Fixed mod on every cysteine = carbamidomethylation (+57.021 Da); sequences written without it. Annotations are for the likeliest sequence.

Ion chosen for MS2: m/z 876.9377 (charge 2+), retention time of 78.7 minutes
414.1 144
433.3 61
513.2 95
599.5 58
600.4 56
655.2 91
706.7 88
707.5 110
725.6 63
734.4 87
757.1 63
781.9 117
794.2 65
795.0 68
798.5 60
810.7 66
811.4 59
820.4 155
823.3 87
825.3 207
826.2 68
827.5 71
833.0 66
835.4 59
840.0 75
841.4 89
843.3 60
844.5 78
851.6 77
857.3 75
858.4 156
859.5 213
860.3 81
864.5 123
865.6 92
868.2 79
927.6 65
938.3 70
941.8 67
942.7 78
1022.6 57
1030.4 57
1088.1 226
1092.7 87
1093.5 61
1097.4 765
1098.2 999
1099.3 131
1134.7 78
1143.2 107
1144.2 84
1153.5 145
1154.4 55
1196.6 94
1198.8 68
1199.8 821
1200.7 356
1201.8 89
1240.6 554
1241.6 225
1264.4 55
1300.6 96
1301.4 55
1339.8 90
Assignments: y5 = 655.2 | y7 = 825.3 | y10 = 1153.5 | y11 = 1300.6 | y12^2 = 707.5 | y14^2 = 820.4 | b11-NH3 = 1196.6 | y7 iso1 = 826.2 | y10 iso1 = 1154.4 | y11 iso1 = 1301.4
Peptide candidates: {"LPEIFTNLGLDYDDK": "99%"}
Chemical formula: C80H121N17O27; Theoretical neutral mass: 1751.8618 Da; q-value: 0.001; Precursor neutral mass: 1751.861 Da; Order not fixed by the main ion series: P2-E3, T6-L8, G9-L10, D11-K15

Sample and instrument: Digestion enzyme: trypsin. Note that fragmentation was by CID. The fragment scans are low resolution (about ±0.5 m/z).